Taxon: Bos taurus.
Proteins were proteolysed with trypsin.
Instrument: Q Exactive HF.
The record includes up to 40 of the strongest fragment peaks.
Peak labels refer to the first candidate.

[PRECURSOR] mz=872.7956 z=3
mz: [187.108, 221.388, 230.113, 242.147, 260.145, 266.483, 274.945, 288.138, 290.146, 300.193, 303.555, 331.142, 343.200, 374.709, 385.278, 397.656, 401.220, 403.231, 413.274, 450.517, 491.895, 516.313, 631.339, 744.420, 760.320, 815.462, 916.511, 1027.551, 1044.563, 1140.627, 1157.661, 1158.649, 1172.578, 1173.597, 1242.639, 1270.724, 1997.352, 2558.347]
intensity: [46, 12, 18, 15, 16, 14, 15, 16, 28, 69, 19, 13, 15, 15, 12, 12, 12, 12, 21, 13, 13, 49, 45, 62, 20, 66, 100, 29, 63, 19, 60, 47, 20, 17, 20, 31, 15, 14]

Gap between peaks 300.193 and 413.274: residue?
Gap: 113.081 | Match: leucine or isoleucine (L/I) | Residue mass: 113.084

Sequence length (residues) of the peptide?
23 residues.

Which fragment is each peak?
[(290.146, "y2+ +DR"), (403.231, "y3+ +L"), (516.313, "y4+ +L"), (631.339, "y5+ +D"), (744.420, "y6+ +L"), (815.462, "y7+ +A"), (916.511, "y8+ +T"), (1044.563, "y9+ +Q"), (1157.661, "y10+ +L"), (1270.724, "y11+ +I"), (187.108, "b2+ +SV"), (300.193, "b3+ +L"), (413.274, "b4+ +L"), (1172.578, "b11+"), (1027.551, "y9-NH3+"), (1140.627, "y10-NH3+"), (385.278, "a4+"), (230.113, "int TQ"), (242.147, "int LQ"), (260.145, "int LC(+71.04)-CO"), (288.138, "int LC(+71.04)"), (331.142, "int C(+71.04)GV"), (343.200, "int LQT"), (401.220, "int LLC(+71.04)")]

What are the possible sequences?
#1 SVLLC(+71.04)GVETQAC(+71.04)ILQTALDLLDR - near certain, 99%

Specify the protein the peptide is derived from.
Isochorismatase domain-containing protein 2 (ISOC2, Q32KX0), residues 102 to 124.